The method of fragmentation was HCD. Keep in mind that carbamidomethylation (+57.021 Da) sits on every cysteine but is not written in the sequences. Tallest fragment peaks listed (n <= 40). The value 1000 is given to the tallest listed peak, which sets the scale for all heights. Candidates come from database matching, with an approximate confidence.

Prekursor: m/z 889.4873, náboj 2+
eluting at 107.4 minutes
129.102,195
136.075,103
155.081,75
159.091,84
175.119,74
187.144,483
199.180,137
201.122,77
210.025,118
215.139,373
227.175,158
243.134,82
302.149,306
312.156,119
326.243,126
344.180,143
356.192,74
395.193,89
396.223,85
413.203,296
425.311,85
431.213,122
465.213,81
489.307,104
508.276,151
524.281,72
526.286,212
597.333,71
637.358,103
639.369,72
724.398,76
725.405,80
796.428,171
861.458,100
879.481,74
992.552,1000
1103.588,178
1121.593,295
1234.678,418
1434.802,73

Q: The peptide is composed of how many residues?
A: Its length is 16 residues.

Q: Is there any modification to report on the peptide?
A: None.

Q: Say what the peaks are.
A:
  356.192 y3 +SHL
  597.333 y5 +QI
  796.428 y7 +AQ
  992.552 y9 +PV
  1121.593 y10 +E
  1234.678 y11 +L
  1434.802 y13 +SI
  215.139 b2 +TI
  344.180 b3 +E
  431.213 b4 +S
  1103.588 y10-H2O
  413.203 b4-H2O
  526.286 b5-H2O
  639.369 b6-H2O
  187.144 a2
  199.180 IL-CO internal
  201.122 SI internal
  227.175 IL internal
  243.134 IE internal
  396.223 PVAQ internal
  524.281 PVAQQ internal

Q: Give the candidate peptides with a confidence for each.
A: TIESILEPVAQQISHL
How sure: almost certain, 99%
Lower-ranked matches: none

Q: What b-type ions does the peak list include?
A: b2, b3 and b4.